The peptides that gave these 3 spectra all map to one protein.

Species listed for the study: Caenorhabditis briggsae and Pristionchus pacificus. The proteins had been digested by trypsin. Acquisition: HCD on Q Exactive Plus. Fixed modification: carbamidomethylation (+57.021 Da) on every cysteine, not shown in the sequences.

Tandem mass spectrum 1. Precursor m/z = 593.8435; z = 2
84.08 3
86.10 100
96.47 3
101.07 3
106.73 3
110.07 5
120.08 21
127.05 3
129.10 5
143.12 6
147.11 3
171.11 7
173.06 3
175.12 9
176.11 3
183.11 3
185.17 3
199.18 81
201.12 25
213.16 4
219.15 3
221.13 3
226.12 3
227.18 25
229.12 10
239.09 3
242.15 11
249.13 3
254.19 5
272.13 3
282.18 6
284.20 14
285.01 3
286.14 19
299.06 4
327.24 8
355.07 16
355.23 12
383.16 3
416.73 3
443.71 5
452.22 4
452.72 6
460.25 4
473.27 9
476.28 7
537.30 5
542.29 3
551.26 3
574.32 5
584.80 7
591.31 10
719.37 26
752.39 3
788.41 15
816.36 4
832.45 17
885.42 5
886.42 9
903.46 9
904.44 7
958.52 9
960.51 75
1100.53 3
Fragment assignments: 175.12 = y1; 476.28 = y4; 591.31 = y5; 719.37 = y6; 832.45 = y7; 416.73 = y7 2+; 960.51 = y9; 537.30 = y10 2+; 227.18 = b2; 284.20 = b3; 355.23 = b4; 199.18 = a2; 327.24 = a4; 143.12 = internal IG-CO; 171.11 = internal IG; 242.15 = internal IQ; 86.10 = imm. L/I; 101.07 = imm. Q
Best candidate: LIGAIQDSTLR
Reliability: high, 99%

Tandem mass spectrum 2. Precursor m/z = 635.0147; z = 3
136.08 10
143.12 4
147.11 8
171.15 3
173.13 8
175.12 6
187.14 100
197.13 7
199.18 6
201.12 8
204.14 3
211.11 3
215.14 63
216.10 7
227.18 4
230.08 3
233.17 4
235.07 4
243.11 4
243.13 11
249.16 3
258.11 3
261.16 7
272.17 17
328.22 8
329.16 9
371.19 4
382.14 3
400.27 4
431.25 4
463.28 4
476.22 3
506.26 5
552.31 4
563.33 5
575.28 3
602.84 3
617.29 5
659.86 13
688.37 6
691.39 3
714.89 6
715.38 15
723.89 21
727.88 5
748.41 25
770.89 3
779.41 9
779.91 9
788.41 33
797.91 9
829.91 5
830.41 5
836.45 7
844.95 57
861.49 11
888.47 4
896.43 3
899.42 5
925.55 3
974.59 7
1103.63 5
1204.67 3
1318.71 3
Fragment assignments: 175.12 = y1; 272.17 = y2; 400.27 = y3; 563.33 = y4; 691.39 = y5; 748.41 = y6; 861.49 = y7; 431.25 = y7 2+; 974.59 = y8; 1103.63 = y9; 552.31 = y9 2+; 1204.67 = y10; 602.84 = y10 2+; 1318.71 = y11; 659.86 = y11 2+; 723.89 = y12 2+; 788.41 = y13 2+; 844.95 = y14 2+; 215.14 = b2; 328.22 = b3; 714.89 = y12-H2O 2+; 715.38 = y12-NH3 2+; 779.41 = y13-H2O 2+; 836.45 = y14-NH3 2+; 197.13 = b2-H2O; 187.14 = a2; 199.18 = internal LL-CO; 216.10 = internal NT; 227.18 = internal LL; 243.11 = internal QN; 243.13 = internal LE; 258.11 = internal EQ; 371.19 = internal LEQ; 136.08 = imm. Y; 779.91 = y13-H2O 2+ isotope
Best candidate: TLLEQNTELLGQYKPR
Reliability: high, 99%

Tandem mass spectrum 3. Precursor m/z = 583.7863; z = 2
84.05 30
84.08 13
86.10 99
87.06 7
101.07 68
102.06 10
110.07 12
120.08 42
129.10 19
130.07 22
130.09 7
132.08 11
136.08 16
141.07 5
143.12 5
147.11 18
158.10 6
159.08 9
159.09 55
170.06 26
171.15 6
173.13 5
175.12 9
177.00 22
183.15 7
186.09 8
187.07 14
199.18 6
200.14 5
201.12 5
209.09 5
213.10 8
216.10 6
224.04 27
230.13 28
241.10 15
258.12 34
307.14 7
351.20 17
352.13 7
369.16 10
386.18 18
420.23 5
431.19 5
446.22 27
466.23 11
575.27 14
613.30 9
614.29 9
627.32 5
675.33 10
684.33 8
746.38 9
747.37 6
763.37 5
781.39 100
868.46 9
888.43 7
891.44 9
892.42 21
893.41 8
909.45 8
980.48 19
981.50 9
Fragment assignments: 147.11 = y1; 351.20 = y3; 466.23 = y4; 613.30 = y5; 684.33 = y6; 781.39 = y7; 909.45 = y8; 980.48 = y9; 258.12 = b2; 386.18 = b3; 129.10 = y1-H2O; 130.09 = y1-NH3; 763.37 = y7-H2O; 891.44 = y8-H2O; 892.42 = y8-NH3; 446.22 = y8-H2O 2+; 369.16 = b3-NH3; 230.13 = a2; 575.27 = p-NH3 2+; 431.19 = internal PAFD; 84.05 = imm. Q-NH3; 84.08 = imm. K-NH3; 101.07 = imm. Q; 120.08 = imm. F; 159.09 = imm. W
Best candidate: WAQPAFDGFK
Reliability: high, 99%

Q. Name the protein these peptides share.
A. U5 small nuclear ribonucleoprotein 200 kDa helicase (WBGene00276775, A0A8R1UUD4, Pristionchus pacificus).